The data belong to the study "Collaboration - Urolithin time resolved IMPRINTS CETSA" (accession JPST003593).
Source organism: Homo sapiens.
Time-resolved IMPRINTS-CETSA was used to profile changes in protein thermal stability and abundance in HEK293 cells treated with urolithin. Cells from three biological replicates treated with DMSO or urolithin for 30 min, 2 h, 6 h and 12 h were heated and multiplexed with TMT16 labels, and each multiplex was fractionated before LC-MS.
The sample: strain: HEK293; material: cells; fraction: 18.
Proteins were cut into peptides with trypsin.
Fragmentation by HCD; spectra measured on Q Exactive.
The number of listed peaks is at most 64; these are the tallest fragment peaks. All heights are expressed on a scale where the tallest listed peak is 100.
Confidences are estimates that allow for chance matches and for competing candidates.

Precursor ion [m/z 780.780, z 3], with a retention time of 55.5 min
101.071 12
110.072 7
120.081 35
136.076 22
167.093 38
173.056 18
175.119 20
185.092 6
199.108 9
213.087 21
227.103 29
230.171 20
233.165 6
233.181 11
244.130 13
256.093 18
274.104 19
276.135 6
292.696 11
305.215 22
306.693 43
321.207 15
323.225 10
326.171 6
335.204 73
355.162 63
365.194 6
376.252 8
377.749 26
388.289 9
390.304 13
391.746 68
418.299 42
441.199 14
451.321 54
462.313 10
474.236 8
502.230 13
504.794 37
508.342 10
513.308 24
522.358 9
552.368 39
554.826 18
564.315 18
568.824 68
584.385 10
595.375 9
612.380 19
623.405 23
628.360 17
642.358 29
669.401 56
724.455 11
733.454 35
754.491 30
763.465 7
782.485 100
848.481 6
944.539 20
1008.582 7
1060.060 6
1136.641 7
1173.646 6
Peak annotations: 782.485: b4; 335.204: b3++; 568.824: b7++; 391.746: b4++; 355.162: int PEQ; 669.401: b3; 451.321: y1; 306.693: b2++; 418.299: b1; 552.368: y2; 504.794: b6++; 120.081: imm(F); 754.491: a4; 227.103: int PE; 642.358: b8++; 623.405: y3; 136.076: imm(Y); 305.215: intact tag; 944.539: y6; 612.380: b2; 502.230: int PEQF; 390.304: a1; 101.071: imm(Q); 724.455: y4; 584.385: a2; 199.108: int PE-CO; 763.465: y5-H2O; 1008.582: b6; 110.072: imm(H); 1136.641: b7; 276.135: int QF; 365.194: int H(+57.02)GL
ID: (+304.21)-LH(+57.02)GLPEQFLYGTATK(+304.21) 90%
Formula: C96[13C]14H172N22[15N]4O29 | Monoisotopic mass: 2339.3135 Da | Source protein: DNA topoisomerase 2-beta (TOP2B, Q02880) | Residues: 698-712 | Observed mass: 2339.318 Da | Residues the ladder does not order: P5-E6, Y10-G11